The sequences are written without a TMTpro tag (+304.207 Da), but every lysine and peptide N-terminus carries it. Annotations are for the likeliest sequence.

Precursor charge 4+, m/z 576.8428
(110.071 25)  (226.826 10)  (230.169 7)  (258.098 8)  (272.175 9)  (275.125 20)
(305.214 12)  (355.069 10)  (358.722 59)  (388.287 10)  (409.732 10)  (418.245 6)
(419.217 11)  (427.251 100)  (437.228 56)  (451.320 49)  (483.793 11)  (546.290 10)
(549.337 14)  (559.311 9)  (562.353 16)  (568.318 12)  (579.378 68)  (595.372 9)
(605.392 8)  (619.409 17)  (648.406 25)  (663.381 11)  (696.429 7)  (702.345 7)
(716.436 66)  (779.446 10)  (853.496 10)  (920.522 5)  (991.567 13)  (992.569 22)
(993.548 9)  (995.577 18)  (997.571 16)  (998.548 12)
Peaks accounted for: y1 = 451.320 | y3 = 619.409 | y6^2 = 605.392 | b2 = 549.337 | b3 = 648.406 | b4 = 779.446 | intact tag = 305.214
Sequence: MLVMANMTGKPAK (prob. 98%)
Modifications: only the fixed ones
Formula: C83[13C]21H181N19[15N]6O25S3
Mass error: +3.1 ppm
From protein: Alpha-amylase (malA, Q6MKU9)
Residues: 503-515
Neutral mass: 2303.342 Da

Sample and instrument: Organism: Bdellovibrio bacteriovorus HD100. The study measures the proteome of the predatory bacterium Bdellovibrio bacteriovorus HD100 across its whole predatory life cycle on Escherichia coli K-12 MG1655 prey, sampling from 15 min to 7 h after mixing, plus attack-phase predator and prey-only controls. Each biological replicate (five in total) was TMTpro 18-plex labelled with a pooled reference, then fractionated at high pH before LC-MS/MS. Experimental condition: strain: HD100 and K-12 MG1655; material: cell pellet; genotype: wild type; medium: Ca/HEPES buffer. Proteolysis was carried out with trypsin. Which instrument? Orbitrap Fusion Lumos.